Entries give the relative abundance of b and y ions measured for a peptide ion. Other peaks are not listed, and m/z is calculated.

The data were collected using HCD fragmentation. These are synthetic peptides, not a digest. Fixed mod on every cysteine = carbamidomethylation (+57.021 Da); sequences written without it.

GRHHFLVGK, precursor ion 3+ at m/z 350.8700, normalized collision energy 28
147.113 / 55 "y1" | 204.134 / 72 "y2" | 214.130 / 32 "b2" | 244.627 / 40 "b4^2"
303.203 / 42 "y3" | 318.162 / 100 "b5^2" | 350.711 / 19 "y6^2" | 351.189 / 73 "b3"
374.704 / 51 "b6^2" | 416.287 / 31 "y4" | 424.238 / 9 "b7^2" | 452.749 / 6 "b8^2"
488.248 / 96 "b4" | 563.355 / 23 "y5" | 635.316 / 22 "b5" | 748.400 / 11 "b6"

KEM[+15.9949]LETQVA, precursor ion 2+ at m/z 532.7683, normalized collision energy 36
189.123 / 59 "y2" | 258.145 / 7 "b2" | 259.636 / 1 "b4^2" | 317.182 / 1 "y3"
324.157 / 11 "b5^2" | 374.681 / 24 "b6^2" | 405.180 / 25 "b3" | 438.710 / 1 "b7^2"
518.264 / 59 "b4" | 647.307 / 100 "b5" | 748.355 / 44 "b6" | 876.413 / 81 "b7"
975.482 / 2 "b8"

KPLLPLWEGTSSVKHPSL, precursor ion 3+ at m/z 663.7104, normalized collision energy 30
110.071 / 46 "Imm-H" | 132.102 / 5 "y1" | 219.134 / 10 "y2" | 226.155 / 11 "b2"
316.187 / 61 "y3" | 339.239 / 13 "b3" | 427.740 / 9 "y8^2" | 452.323 / 44 "b4"
453.246 / 13 "y4" | 478.264 / 7 "y9^2" | 489.295 / 6 "b8^2" | 506.775 / 13 "y10^2"
571.296 / 10 "y11^2" | 581.341 / 13 "y5" | 662.460 / 46 "b6" | 664.336 / 100 "y12^2"
767.441 / 19 "y7" | 769.404 / 42 "y14^2" | 825.946 / 8 "y15^2" | 848.539 / 27 "b7"
854.473 / 21 "y8" | 929.515 / 6 "b17^2" | 931.015 / 13 "y17^2" | 955.521 / 7 "y9"
977.582 / 9 "b8" | 1012.542 / 39 "y10" | 1141.585 / 16 "y11" | 1327.664 / 7 "y12"
1537.801 / 9 "y14"

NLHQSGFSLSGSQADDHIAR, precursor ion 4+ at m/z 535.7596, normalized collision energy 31
175.119 / 20 "y1" | 228.134 / 4 "b2" | 246.156 / 33 "y2" | 248.653 / 6 "y4^2"
306.167 / 7 "y5^2" | 309.154 / 2 "y8^3" | 319.156 / 2 "b6^2" | 359.240 / 19 "y3"
363.680 / 5 "y6^2" | 365.193 / 20 "b3" | 392.690 / 2 "b7^2" | 399.199 / 17 "y7^2"
436.206 / 10 "b8^2" | 463.228 / 15 "y8^2" | 493.252 / 23 "b4" | 496.299 / 38 "y4"
506.744 / 32 "y9^2" | 535.255 / 54 "y10^2" | 578.771 / 100 "y11^2" | 580.284 / 12 "b5"
611.326 / 24 "y5" | 635.313 / 9 "y12^2" | 637.305 / 29 "b6" | 638.301 / 8 "y18^3"
678.829 / 7 "y13^2" | 726.353 / 40 "y6" | 784.374 / 24 "b7" | 797.390 / 60 "y7"
871.406 / 23 "b8" | 925.449 / 9 "y8" | 984.490 / 2 "b9" | 1012.481 / 4 "y9"
1069.502 / 6 "y10"

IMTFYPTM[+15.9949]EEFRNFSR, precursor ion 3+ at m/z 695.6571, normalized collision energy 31
175.119 / 11 "y1" | 245.132 / 29 "b2" | 346.180 / 13 "b3" | 413.720 / 4 "y6^2"
478.241 / 4 "y7^2" | 666.804 / 9 "y10^2" | 715.330 / 100 "y11^2" | 796.862 / 69 "y12^2"
870.396 / 38 "y13^2" | 912.410 / 4 "b14^2" | 920.920 / 80 "y14^2" | 986.440 / 10 "y15^2"

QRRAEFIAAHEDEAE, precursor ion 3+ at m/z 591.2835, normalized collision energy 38
148.060 / 37 "y1" | 219.098 / 8 "y2" | 221.138 / 2 "b3^2" | 285.167 / 1 "b2"
321.178 / 7 "b5^2" | 394.712 / 3 "b6^2" | 451.254 / 7 "b7^2" | 486.772 / 29 "b8^2"
522.291 / 100 "b9^2" | 590.820 / 34 "b10^2" | 641.348 / 4 "b5" | 655.342 / 8 "b11^2"
712.855 / 21 "b12^2" | 777.376 / 4 "b13^2" | 822.392 / 1 "y14^2" | 1043.574 / 3 "b9"

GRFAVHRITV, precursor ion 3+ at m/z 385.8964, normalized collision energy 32
110.071 / 44 "Imm-H" | 118.086 / 17 "y1" | 214.130 / 21 "b2" | 216.621 / 1 "b4^2"
219.134 / 10 "y2" | 266.156 / 5 "b5^2" | 313.193 / 28 "y5^2" | 334.685 / 8 "b6^2"
361.198 / 34 "b3" | 362.727 / 3 "y6^2" | 412.736 / 49 "b7^2" | 432.235 / 100 "b4"
469.278 / 7 "b8^2" | 488.319 / 34 "y4" | 519.801 / 7 "b9^2" | 531.304 / 38 "b5"
625.378 / 63 "y5" | 668.363 / 8 "b6" | 724.446 / 8 "y6" | 795.484 / 1 "y7"

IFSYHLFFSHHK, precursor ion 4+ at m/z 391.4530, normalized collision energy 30
147.113 / 50 "y1" | 261.160 / 15 "b2" | 284.172 / 84 "y2" | 328.169 / 5 "y5^2"
351.519 / 14 "y8^3" | 401.703 / 5 "y6^2" | 405.873 / 12 "y9^3" | 421.231 / 36 "y3"
434.884 / 10 "y10^3" | 458.245 / 10 "y7^2" | 508.263 / 53 "y4" | 526.775 / 87 "y8^2"
608.307 / 19 "y9^2" | 648.314 / 42 "b5" | 651.823 / 58 "y10^2" | 655.331 / 65 "y5"
802.399 / 100 "y6" | 915.484 / 74 "y7" | 1052.542 / 5 "y8"

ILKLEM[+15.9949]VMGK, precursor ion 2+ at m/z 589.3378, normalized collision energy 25
147.113 / 32 "y1" | 227.175 / 25 "b2" | 355.270 / 11 "b3" | 468.354 / 18 "b4"
476.254 / 100 "y8^2" | 532.796 / 29 "y9^2" | 581.279 / 22 "y5" | 597.397 / 6 "b5"
710.321 / 30 "y6" | 823.405 / 42 "y7" | 951.500 / 30 "y8" | 1064.584 / 7 "y9"

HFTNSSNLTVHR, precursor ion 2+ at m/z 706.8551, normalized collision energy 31
175.119 / 20 "y1" | 285.135 / 100 "b2" | 312.178 / 10 "y2" | 386.182 / 5 "b3"
411.246 / 4 "y3" | 500.225 / 3 "b4" | 512.294 / 7 "y4" | 514.268 / 1 "y9^2"
564.791 / 2 "y10^2" | 587.257 / 1 "b5" | 625.378 / 4 "y5" | 638.326 / 4 "y11^2"
739.421 / 5 "y6" | 788.332 / 1 "b7" | 826.453 / 10 "y7" | 901.416 / 2 "b8"
913.485 / 12 "y8" | 1002.464 / 1 "b9" | 1027.528 / 20 "y9" | 1101.532 / 2 "b10"
1128.576 / 83 "y10" | 1238.591 / 1 "b11" | 1275.644 / 29 "y11"

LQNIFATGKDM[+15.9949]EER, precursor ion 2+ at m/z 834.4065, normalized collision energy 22
175.119 / 17 "y1" | 242.150 / 42 "b2" | 304.162 / 27 "y2" | 356.193 / 52 "b3"
433.204 / 3 "y3" | 469.277 / 44 "b4" | 580.240 / 30 "y4" | 600.272 / 7 "y10^2"
616.345 / 16 "b5" | 656.814 / 8 "y11^2" | 687.382 / 15 "b6" | 695.266 / 22 "y5"
713.835 / 100 "y12^2" | 777.865 / 20 "y13^2" | 788.430 / 12 "b7" | 823.361 / 11 "y6"
880.383 / 47 "y7" | 973.547 / 7 "b9" | 981.431 / 50 "y8" | 1052.468 / 54 "y9"
1088.573 / 19 "b10" | 1199.536 / 95 "y10" | 1312.620 / 14 "y11" | 1364.651 / 15 "b12"
1426.663 / 22 "y12" | 1493.694 / 8 "b13"

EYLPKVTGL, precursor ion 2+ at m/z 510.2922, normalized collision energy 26
132.102 / 5 "y1" | 189.123 / 8 "y2" | 290.171 / 3 "y3" | 293.113 / 24 "b2"
307.697 / 26 "y6^2" | 364.239 / 6 "y7^2" | 389.239 / 1 "y4" | 406.197 / 3 "b3"
444.745 / 1 "b8^2" | 517.334 / 6 "y5" | 614.387 / 100 "y6" | 631.345 / 1 "b5"
727.471 / 18 "y7" | 730.413 / 1 "b6" | 831.461 / 1 "b7" | 888.483 / 1 "b8"
890.535 / 1 "y8"

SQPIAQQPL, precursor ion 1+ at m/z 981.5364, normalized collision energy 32
132.102 / 15 "y1" | 216.098 / 100 "b2" | 229.155 / 56 "y2" | 313.151 / 52 "b3"
357.213 / 17 "y3" | 426.235 / 43 "b4" | 497.272 / 58 "b5" | 625.330 / 51 "b6"
753.389 / 67 "b7" | 766.446 / 39 "y7"